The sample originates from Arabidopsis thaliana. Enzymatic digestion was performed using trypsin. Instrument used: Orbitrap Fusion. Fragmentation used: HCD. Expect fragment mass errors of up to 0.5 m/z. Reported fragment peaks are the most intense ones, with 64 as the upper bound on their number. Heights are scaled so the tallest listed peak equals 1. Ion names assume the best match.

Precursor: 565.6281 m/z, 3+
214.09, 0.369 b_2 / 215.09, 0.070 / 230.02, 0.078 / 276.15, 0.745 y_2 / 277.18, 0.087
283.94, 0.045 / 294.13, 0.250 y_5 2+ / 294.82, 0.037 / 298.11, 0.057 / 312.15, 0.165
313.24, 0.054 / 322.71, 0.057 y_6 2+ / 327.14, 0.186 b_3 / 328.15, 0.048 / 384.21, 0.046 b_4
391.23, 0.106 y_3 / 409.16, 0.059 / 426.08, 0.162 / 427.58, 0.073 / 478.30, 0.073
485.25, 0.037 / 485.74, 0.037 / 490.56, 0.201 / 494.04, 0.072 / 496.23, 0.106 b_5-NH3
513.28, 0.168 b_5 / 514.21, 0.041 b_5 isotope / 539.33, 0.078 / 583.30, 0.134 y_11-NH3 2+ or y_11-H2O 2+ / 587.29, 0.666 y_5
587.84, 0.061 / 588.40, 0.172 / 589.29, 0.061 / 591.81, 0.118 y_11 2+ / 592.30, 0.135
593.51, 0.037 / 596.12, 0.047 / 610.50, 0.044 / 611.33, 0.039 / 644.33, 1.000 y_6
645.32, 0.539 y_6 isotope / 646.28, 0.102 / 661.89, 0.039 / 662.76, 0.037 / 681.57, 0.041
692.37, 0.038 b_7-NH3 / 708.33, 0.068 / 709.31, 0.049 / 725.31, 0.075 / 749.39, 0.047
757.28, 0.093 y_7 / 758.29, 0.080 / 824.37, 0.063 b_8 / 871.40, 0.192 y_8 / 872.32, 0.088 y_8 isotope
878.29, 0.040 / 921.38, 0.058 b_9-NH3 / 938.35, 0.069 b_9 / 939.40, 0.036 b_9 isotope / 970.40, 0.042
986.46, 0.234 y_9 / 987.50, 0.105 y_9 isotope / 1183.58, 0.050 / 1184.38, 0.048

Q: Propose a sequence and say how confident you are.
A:
  NVLGEPVDNLGPVDTR | 0.99

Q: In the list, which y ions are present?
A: y2, y3, y5, y6, y7, y8, y9 and y11.

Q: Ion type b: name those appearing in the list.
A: b2, b3, b4, b5, b8 and b9.

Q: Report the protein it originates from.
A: ATP synthase subunit beta, chloroplastic (atpB, P19366), residues 112 to 127.